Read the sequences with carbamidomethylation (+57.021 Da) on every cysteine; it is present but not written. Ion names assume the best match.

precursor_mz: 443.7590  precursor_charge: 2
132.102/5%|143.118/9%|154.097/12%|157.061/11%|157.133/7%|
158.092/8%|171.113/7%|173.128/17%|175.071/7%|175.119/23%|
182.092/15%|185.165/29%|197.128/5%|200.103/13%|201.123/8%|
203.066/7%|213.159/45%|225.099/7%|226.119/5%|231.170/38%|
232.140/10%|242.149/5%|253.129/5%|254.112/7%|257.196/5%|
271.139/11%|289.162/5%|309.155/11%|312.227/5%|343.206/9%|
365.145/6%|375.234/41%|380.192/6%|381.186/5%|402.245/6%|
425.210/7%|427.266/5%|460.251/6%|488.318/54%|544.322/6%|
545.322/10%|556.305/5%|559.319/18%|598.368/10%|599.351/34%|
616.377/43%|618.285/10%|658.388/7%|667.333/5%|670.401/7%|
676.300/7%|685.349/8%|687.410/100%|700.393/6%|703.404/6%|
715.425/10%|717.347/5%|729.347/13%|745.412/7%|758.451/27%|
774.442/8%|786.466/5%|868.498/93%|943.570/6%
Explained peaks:
- y1 +R, 175.12
- y3 +SL, 375.23
- y4 +I, 488.32
- y5 +Q, 616.38
- y6 +A, 687.41
- y7 +A, 758.45
- b2 +QA, 200.10
- b3 +A, 271.14
- y1-NH3, 158.09
- y5-H2O, 598.37
- y5-NH3, 599.35
- b2-H2O, 182.09
- b3-H2O, 253.13
- b3-NH3, 254.11
- b4-H2O, 381.19
- int. IS-CO, 173.13
- int. IS, 201.12
- int. QI, 242.15
ID: QAAQISLR
ID confidence: 0.99
Also possible: nothing close
Calculated monoisotopic mass: 885.5032 Da | Share of listed intensity explained: 45% | Bond coverage: 6 of 7 | Source protein: ATP synthase subunit b (atpF, A0A6N2T7M5) | Observed mass: 885.503 Da

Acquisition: This one is from Schaalia odontolytica. Experimental condition: material: cell wall; medium: brain heart infusion (BHI) broth; time: 24 h growth; extract: mutanolysin-released cell wall proteins. enzyme=trypsin. Note that the instrument was Orbitrap Fusion.